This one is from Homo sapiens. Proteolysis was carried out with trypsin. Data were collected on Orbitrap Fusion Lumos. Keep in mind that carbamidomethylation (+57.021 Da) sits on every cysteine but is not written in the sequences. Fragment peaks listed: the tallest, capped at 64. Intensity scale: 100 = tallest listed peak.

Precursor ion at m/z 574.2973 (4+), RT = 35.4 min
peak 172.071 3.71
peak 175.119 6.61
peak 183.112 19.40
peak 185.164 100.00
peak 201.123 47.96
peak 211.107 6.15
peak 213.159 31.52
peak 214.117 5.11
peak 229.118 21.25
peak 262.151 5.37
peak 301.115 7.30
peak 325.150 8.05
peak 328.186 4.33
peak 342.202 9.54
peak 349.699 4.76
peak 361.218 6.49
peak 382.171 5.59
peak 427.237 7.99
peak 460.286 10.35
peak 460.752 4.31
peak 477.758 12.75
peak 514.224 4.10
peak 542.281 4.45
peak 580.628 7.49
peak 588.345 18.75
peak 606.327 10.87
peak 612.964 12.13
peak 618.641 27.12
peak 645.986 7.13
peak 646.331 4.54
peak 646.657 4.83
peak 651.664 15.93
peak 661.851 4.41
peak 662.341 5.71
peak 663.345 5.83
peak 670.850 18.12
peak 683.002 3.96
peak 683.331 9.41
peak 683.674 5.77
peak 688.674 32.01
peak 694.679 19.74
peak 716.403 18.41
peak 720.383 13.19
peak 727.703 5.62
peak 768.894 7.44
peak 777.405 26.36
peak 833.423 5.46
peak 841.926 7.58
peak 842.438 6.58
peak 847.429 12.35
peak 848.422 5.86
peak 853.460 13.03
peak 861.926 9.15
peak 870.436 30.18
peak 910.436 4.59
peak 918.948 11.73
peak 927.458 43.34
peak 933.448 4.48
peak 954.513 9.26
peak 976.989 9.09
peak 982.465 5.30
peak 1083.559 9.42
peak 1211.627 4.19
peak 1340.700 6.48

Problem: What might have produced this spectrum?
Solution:
- LVEVNGENVEKETHQQVVSR - very high

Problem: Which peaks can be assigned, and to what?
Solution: 172.07 [int(NG)], 175.12 [y1], 185.16 [a2], 201.12 [int(VE-CO)], 211.11 [int(VE-H2O)], 213.16 [b2], 214.12 [int(VN)], 229.12 [int(VE)], 262.15 [y2], 301.12 [int(NGE)], 328.19 [int(VEV)], 342.20 [b3], 349.70 [y6-H2O 2+], 361.22 [y3], 427.24 [y7 2+], 460.29 [y4], 477.76 [y8 2+], 542.28 [y9 2+], 580.63 [y15 3+], 588.35 [y5], 618.64 [y16 3+], 651.66 [y17 3+], 661.85 [y11-H2O 2+], 662.34 [y11-NH3 2+], 694.68 [y18 3+], 716.40 [y6], 720.38 [y12 2+], 727.70 [y19 3+], 768.89 [y13-NH3 2+], 777.41 [y13 2+], 833.42 [y14-NH3 2+], 841.93 [y14 2+], 853.46 [y7], 861.93 [y15-NH3 2+], 870.44 [y15 2+], 918.95 [y16-NH3 2+], 927.46 [y16 2+], 954.51 [y8], 976.99 [y17 2+], 1083.56 [y9], 1211.63 [b11], 1340.70 [y11]

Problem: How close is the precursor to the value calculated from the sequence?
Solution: The error is -2.7 ppm relative to the theoretical m/z of 574.2988.

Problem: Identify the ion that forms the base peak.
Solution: Peak at m/z 185.164, assigned a2: the first 2 residues (LV), charge 1+, minus CO.

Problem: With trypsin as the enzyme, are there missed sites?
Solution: It contains 1, located after K11.